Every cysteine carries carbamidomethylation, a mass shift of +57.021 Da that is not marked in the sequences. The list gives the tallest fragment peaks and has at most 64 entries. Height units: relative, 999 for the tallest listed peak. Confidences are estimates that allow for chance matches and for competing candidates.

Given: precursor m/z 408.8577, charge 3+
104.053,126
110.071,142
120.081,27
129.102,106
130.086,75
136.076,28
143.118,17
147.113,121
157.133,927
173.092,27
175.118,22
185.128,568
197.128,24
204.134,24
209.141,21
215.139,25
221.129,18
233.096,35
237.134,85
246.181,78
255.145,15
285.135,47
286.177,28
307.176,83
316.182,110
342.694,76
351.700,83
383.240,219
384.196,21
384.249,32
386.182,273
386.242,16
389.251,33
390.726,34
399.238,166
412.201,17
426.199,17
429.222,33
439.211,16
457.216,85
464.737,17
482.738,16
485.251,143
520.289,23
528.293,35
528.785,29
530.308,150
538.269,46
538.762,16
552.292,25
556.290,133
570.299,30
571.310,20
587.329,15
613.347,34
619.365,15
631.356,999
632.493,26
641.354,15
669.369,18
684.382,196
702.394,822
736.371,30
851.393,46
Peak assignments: 104.053: imm. M; 129.102: y1-H2O; 130.086: y1-NH3; 147.113: y1; 204.134: y2; 233.096: a2; 389.251: y4; 426.199: y8++; 482.738: y9++; 520.289: y5; 736.371: y7; 851.393: y8
Interpretation: MEIDDTMGKGK
Probability correct: 0.90
PTMs: none; Monoisotopic mass: 1223.5526 Da; Mass error: -1.1 ppm; Backbone bonds with an ion: 7 of 10; Precursor neutral mass: 1223.551 Da; Order not shown by the fragments: M1-E2, D5-T6, G8-K9
Probably mixed in: LATFHVK (2+, m/z 408.24): 185.128: b2; 246.181: y2; 286.177: b3; 383.240: y3; 530.308: y4; 570.299: b5; 631.356: y5; 669.369: b6; 702.394: y6

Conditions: The protein sample was treated with trypsin for digestion. Peptides were fragmented with HCD and the spectra were recorded on Orbitrap Exploris 480.